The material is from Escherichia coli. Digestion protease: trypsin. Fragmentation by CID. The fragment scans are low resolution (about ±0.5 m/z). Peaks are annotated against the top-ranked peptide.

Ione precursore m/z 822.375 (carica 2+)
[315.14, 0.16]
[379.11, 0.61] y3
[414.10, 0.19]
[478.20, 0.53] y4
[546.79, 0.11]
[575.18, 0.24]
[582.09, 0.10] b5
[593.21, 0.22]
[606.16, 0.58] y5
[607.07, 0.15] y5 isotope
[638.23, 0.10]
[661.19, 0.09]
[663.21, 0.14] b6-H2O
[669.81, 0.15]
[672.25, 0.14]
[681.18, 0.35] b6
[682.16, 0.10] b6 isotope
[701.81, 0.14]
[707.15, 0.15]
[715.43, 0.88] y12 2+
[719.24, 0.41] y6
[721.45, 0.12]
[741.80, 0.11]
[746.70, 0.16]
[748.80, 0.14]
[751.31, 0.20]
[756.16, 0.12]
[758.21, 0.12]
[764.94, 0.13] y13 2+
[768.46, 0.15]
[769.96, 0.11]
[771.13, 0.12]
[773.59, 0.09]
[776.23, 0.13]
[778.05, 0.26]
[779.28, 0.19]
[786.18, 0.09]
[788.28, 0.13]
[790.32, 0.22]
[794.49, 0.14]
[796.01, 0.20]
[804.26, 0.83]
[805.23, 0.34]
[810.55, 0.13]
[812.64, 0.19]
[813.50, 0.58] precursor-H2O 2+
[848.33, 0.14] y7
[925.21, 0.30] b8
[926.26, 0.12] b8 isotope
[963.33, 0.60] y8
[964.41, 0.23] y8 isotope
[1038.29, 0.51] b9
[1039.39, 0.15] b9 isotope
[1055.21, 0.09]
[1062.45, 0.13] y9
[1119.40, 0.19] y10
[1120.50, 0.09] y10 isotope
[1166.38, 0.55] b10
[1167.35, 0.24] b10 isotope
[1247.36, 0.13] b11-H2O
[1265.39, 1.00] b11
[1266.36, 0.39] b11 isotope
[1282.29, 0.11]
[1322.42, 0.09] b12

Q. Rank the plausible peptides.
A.
1. DVFM(diox)GVDELQVGM(ox)R	probable